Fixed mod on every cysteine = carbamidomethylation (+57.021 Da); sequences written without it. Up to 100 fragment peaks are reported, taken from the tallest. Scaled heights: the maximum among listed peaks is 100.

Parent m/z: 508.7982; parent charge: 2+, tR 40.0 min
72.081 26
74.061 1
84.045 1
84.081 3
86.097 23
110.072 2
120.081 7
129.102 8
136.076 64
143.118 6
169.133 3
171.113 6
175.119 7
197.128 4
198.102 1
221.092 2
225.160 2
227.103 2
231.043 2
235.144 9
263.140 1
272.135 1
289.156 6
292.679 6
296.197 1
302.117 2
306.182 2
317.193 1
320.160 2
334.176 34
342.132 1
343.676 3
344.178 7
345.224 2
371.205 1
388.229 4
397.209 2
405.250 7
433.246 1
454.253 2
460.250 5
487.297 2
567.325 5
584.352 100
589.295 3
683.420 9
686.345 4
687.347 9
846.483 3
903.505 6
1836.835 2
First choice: LGYVPVVNR (prob. 99%)
Explained intensity: 81%; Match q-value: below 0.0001; Precursor neutral mass: 1015.582 Da
What each peak is: 72.081 immonium V; 86.097 immonium L/I; 136.076 immonium Y; 143.118 a2; 169.133 int VP-CO; 171.113 b2; 175.119 y1; 197.128 int VP; 221.092 int GY; 235.144 int YV-CO; 263.140 int YV; 272.135 y2-NH3; 292.679 y5(2+); 296.197 int VPV; 306.182 a3; 320.160 int GYV; 334.176 b3; 371.205 y3-NH3; 388.229 y3; 405.250 a4; 433.246 b4; 487.297 y4; 567.325 y5-NH3; 584.352 y5; 683.420 y6; 846.483 y7; 903.505 y8

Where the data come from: Biological source: Sordaria macrospora. The sample: strain: R19027 (wild type); genotype: wild type; genome: PRJNA391581; material: mycelium; time: 7 days; medium: BMM liquid medium; method: trypsin digestion, pH 8. The digest was prepared with trypsin.